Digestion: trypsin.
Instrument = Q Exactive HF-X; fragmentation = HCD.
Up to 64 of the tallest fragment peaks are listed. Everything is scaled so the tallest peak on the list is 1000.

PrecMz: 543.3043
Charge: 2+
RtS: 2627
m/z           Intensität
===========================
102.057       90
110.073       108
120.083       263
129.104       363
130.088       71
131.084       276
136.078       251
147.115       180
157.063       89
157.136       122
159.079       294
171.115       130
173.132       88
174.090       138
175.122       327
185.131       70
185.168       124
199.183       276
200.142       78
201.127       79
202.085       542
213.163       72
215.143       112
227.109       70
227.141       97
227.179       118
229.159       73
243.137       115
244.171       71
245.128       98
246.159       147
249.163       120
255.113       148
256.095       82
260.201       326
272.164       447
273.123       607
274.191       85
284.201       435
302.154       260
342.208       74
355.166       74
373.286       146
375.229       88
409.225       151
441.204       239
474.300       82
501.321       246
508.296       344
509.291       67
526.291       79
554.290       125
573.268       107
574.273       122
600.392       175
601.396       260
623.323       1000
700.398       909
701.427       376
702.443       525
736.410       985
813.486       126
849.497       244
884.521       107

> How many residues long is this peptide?
10 residues.

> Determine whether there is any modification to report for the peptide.
Negative.

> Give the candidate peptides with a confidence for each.
NSAIPEVDLK
How sure: 99%
Not ruled out: none

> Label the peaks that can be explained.
y1 (147.115) | y2 (260.201) | y3 (375.229) | y4 (474.300) | y6 (700.398) | y7 (813.486) | y8 (884.521) | b2 (202.085) | b3 (273.123) | y1-H2O (129.104) | y1-NH3 (130.088) | b3-H2O (255.113) | b3-NH3 (256.095) | a2 (174.090) | a3 (245.128) | internal SAI (272.164) | internal PEVD (441.204) | internal PEVDL (554.290) | imm(E) (102.057)

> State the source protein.
2,3,4,5-tetrahydropyridine-2,6-dicarboxylate N-acetyltransferase (dapD, A0A1D2KYQ9, Brochothrix thermosphacta), residues 79 to 88.

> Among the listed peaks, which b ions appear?
b2 and b3.

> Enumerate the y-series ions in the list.
y1, y2, y3, y4, y6, y7 and y8.

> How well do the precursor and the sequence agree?
Calculation gives m/z 543.2955, hence an error of +16.2 ppm.